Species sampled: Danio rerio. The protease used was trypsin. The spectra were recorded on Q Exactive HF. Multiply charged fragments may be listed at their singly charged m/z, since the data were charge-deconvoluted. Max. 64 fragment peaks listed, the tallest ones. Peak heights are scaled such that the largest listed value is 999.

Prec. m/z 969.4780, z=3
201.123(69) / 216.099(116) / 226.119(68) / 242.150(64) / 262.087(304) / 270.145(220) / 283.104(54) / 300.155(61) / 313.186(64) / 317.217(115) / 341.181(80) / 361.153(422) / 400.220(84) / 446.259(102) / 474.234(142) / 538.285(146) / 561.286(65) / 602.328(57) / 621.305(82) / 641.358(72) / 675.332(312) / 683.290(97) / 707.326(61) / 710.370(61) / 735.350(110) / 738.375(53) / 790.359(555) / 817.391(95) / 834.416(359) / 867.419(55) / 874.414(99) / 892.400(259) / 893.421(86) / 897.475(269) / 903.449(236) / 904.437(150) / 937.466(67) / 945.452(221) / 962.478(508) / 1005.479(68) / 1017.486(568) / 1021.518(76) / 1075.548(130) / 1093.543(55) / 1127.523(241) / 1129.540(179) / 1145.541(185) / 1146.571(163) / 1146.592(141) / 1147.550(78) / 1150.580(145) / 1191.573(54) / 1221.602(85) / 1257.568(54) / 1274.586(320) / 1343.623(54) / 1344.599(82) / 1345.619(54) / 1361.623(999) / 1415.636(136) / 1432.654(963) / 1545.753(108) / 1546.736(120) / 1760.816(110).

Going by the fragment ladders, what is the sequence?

Precursor m/z = 969.4780, charge = 3+, neutral mass = 2905.412 Da.

Take water plus a proton (19.018) as the start and read the y series from the C-terminus:
y(n) 317.217: +298.199 = a gap (residues unknown)
y(n) 446.259: +129.042 = E
y(n) 561.286: +115.027 = D
y(n) 675.332: +114.046 = N
y(n) 790.359: +115.027 = D
y(n) 903.449: +113.090 = L/I
y(n) 1017.486: +114.037 = N
y(n) 1145.541: +128.055 = Q
y(n) 1274.586: +129.045 = E
y(n) 1361.623: +87.037 = S
y(n) 1432.654: +71.031 = A
y(n) 1545.753: +113.099 = L/I
Last y ion to whole peptide (MH+): 1360.67 = a gap (residues unknown)

We read the b series from the N-terminus, starting from a proton (1.007):
b2 262.087: +261.080 = a gap, perhaps C(+57.02) + T, or M(+15.99) + N
b3 361.153: +99.066 = V
b4 474.234: +113.081 = L/I
b5 621.305: +147.071 = F
b6 735.350: +114.045 = N
b7 834.416: +99.066 = V
b(n) 962.478: +128.062 = a gap, perhaps Q, or A + G
b(n) 1075.548: +113.070 = L/I
b(n) 1146.592: +71.044 = A

Between the cleavages of b 1146.592 and y 1545.753, by the precursor mass: 215.08 = a gap, perhaps N + T, or Q + S

Combined: <261.080>VLFNV<128.062>LA<215.08>LASEQNLDNDE<298.199>. These steps give only the mass of each gap. Leu and Ile weigh the same, so both are written L.

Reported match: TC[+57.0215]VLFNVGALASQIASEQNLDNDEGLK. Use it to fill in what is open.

261.080 = TC[+57.0215] (calculated 261.078)
128.062 = GA (calculated 128.059)
215.08 = SQ (calculated 215.091)
298.199 = GLK (calculated 298.200)
Whole peptide: calculated 2905.413 Da, measured 2905.412.

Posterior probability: 0.99
Interpreted peaks: y3 (317.22), y4 (446.26), y5 (561.29), y6 (675.33), y7 (790.36), y8 (903.45), y9 (1017.49), y10 (1145.54), y11 (1274.59), y12 (1361.62), y13 (1432.65), y14 (1545.75), y16 (1760.82), b2 (262.09), b3 (361.15), b4 (474.23), b5 (621.31), b6 (735.35), b7 (834.42), b9 (962.48), b10 (1075.55), b11 (1146.59), y10-H2O (1127.52), y11-NH3 (1257.57), y12-H2O (1343.62), y12-NH3 (1344.60), y13-NH3 (1415.64), b7-NH3 (817.39), b8-NH3 (874.41), b9-NH3 (945.45), int. SQ (216.10), int. QI (242.15), int. EGL (300.16), int. QIA (313.19), int. LASQ (400.22)